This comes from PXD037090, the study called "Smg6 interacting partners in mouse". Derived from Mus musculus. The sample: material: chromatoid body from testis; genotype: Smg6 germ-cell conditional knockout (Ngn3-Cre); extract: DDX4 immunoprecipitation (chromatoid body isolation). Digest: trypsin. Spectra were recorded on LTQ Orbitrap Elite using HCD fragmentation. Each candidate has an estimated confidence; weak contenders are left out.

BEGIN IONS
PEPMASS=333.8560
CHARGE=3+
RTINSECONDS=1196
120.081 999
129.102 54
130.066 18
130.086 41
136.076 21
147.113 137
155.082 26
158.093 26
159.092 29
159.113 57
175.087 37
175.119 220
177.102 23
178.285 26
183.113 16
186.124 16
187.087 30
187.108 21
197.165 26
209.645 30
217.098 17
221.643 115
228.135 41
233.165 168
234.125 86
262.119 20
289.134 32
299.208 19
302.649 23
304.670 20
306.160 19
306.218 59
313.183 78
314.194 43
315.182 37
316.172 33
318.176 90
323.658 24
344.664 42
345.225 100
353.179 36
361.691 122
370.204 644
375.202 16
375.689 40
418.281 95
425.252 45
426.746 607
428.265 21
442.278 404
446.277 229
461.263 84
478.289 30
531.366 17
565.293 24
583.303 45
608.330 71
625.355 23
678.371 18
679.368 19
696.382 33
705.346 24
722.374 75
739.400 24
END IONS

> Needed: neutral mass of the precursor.
998.546 Da, i.e. (m/z − 1.00728) × 3.

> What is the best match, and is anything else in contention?
FINFFRR
Confidence in the match: almost certain, 99%

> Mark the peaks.
120.081 = imm. F, 370.204 = y5(2+), 426.746 = y6(2+), 175.119 = y1, 233.165 = a2, 361.691 = y5-NH3(2+), 234.125 = int(NF-CO), 461.263 = y3-NH3, 313.183 = y4(2+), 722.374 = y5-NH3, 608.330 = y4-NH3, 314.194 = y2-NH3, 228.135 = int(IN), 478.289 = y3, 158.093 = y1-NH3, 739.400 = y5, 565.293 = int(NFFR), 625.355 = y4, 262.119 = int(NF), 304.670 = y4-NH3(2+), 375.202 = b3

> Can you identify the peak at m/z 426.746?
Ion: y6(2+). m/z: 426.746. Corresponds to the last 6 residues (INFFRR), charge 2+.

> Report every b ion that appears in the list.
b3.

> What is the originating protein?
Alanine--tRNA ligase, cytoplasmic (Aars1, Q8BGQ7), residues 14 to 20.

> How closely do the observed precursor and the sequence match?
The computed m/z is 333.8556; the error is therefore +1.1 ppm.